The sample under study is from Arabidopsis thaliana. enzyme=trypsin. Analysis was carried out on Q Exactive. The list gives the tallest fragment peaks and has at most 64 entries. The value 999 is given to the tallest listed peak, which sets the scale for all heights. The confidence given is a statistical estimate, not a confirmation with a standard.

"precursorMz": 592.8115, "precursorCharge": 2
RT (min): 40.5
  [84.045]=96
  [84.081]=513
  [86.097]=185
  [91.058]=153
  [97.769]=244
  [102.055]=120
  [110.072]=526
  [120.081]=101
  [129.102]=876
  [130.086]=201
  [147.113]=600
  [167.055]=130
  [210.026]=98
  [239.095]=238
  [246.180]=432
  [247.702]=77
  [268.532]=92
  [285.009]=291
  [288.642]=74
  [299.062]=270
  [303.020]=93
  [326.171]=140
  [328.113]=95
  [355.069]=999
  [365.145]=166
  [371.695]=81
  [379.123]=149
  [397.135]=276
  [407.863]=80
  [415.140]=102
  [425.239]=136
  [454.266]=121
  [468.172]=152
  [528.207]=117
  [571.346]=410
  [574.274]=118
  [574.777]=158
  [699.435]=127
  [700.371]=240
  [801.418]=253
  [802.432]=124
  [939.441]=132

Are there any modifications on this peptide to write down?
Yes. Reportable: cyclisation to pyroglutamate on the N-terminus.

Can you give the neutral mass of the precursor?
1183.608 Da, calculated as (m/z − 1.00728) × 2.

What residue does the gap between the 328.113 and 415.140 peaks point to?
The spacing of 87.027 matches serine (S), whose residue mass is 87.032.

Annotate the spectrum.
[(147.113, "y1 +K"), (246.180, "y2 +V"), (571.346, "y5 +PVE"), (699.435, "y6 +K"), (328.113, "b3 +[Gln->pyro-Glu]-QDT"), (415.140, "b4 +S"), (939.441, "b9"), (129.102, "y1-H2O"), (130.086, "y1-NH3"), (397.135, "b4-H2O"), (468.172, "b5-H2O"), (84.045, "a1"), (326.171, "int. PVE"), (425.239, "int. PVEV"), (454.266, "int. KPVE"), (84.081, "K-NH3 immonium"), (102.055, "E immonium")]

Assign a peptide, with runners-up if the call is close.
[Gln->pyro-Glu]-QDTSAKPVEVK
ID confidence: 0.99